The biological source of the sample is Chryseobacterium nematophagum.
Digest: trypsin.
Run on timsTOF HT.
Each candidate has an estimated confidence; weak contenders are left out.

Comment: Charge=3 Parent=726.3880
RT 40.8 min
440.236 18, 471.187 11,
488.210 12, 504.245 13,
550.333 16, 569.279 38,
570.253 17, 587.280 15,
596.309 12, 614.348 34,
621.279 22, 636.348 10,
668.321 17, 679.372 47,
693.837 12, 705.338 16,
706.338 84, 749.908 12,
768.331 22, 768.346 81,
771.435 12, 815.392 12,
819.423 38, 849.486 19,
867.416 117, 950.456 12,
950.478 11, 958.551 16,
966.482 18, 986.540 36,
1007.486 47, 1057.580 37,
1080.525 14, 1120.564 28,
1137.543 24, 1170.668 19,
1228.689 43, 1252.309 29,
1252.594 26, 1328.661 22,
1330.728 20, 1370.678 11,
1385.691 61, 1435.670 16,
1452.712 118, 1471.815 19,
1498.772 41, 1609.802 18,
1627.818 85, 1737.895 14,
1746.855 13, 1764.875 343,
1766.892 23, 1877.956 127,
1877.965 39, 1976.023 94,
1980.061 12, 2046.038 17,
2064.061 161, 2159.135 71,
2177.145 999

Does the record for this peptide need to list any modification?
None to report.

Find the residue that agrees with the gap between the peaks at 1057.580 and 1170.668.
The spacing of 113.088 matches leucine or isoleucine (L/I), whose residue mass is 113.084.

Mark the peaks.
440.236,y3
569.279,y4
706.338,y5
819.423,y6
950.456,y7
1007.486,y8
504.245,y8 2+
1120.564,y9
596.309,y10 2+
1328.661,y11
1385.691,y12
1498.772,y13
1627.818,y14
1764.875,y15
1877.956,y16
2064.061,y18
550.333,b5
679.372,b6
849.486,b8
986.540,b9
1057.580,b10
1170.668,b11
614.348,b12 2+
1471.815,b14
1737.895,b16
1609.802,y14-H2O
1746.855,y15-H2O
2046.038,y18-H2O
958.551,a9
2177.145,p

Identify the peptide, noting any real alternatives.
ISVIHEIGHALGMIHEHQR
Posterior probability: 0.99
Further peaks fit a co-eluting peptide: ASSAGNVVFNNSMR/2 at m/z 727.35, with b6 488.210, b7 587.280, y5 621.279, y6 768.346, y7 867.416, y8 966.482, y9 1080.525, y10 1137.543